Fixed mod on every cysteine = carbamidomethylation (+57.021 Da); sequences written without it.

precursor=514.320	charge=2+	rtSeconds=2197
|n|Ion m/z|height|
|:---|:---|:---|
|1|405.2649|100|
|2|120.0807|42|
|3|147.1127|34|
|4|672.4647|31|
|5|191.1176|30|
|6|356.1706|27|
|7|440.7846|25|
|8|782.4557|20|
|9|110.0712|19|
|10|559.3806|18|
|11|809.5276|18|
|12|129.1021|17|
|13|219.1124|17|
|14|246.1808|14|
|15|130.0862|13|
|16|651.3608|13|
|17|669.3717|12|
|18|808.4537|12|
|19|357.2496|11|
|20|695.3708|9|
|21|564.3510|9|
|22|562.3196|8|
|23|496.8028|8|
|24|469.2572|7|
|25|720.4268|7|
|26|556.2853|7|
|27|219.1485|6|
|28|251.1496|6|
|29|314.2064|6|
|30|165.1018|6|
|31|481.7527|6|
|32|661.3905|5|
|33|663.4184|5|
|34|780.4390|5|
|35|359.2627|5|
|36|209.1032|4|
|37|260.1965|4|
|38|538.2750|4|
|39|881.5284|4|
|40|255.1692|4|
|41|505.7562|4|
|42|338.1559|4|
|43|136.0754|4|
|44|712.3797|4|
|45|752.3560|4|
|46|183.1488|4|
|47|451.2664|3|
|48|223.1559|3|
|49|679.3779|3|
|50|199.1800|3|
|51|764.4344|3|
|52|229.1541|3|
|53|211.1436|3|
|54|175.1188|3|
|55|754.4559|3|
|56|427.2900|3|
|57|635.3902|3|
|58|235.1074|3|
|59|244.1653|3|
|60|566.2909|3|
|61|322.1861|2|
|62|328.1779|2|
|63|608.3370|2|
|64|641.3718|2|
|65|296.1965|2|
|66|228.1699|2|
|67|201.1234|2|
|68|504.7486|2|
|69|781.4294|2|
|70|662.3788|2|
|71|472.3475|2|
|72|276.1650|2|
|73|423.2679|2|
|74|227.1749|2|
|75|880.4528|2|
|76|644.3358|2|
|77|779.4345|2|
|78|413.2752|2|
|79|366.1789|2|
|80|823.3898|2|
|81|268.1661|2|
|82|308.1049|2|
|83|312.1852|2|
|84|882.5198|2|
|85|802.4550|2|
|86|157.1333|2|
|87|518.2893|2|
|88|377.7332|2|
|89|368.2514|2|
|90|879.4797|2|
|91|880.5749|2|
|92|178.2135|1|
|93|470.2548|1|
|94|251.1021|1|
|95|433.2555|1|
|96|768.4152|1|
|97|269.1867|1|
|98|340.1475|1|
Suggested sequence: FAHLSILVK, 99%
Chemical formula: C50H82N12O11
Theoretical neutral mass: 1026.6226 Da
Bond coverage: 8 of 8
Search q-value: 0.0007
Precursor neutral mass: 1026.625 Da
Termini: one end was not made by the enzyme
Assigned peaks:
m/z 147.1127: y1
m/z 246.1808: y2
m/z 359.2627: y3
m/z 472.3475: y4
m/z 559.3806: y5
m/z 672.4647: y6
m/z 809.5276: y7
m/z 405.2649: y7^2
m/z 440.7846: y8^2
m/z 219.1124: b2
m/z 356.1706: b3
m/z 469.2572: b4
m/z 556.2853: b5
m/z 669.3717: b6
m/z 782.4557: b7
m/z 881.5284: b8
m/z 129.1021: y1-18
m/z 130.0862: y1-17
m/z 228.1699: y2-18
m/z 229.1541: y2-17
m/z 338.1559: b3-18
m/z 538.2750: b5-18
m/z 651.3608: b6-18
m/z 191.1176: a2
m/z 328.1779: a3
m/z 641.3718: a6
m/z 754.4559: a7
m/z 199.1800: int. IL-28
m/z 201.1234: int. LS
m/z 209.1032: int. AH
m/z 223.1559: int. HL-28
m/z 227.1749: int. IL
m/z 251.1496: int. HL
m/z 296.1965: int. LSI-18
m/z 314.2064: int. LSI
m/z 322.1861: int. AHL
m/z 413.2752: int. SILV
m/z 427.2900: int. LSIL
m/z 451.2664: int. HLSI
m/z 110.0712: Imm-H
m/z 120.0807: Imm-F
m/z 470.2548: b4 iso1
m/z 882.5198: b8 iso1

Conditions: Sample details: run type: standard; material: synthetic tryptic peptide pool. The instrument in this experiment was Orbitrap Fusion ETD; ions were fragmented by HCD. The sample consists of synthetic peptides.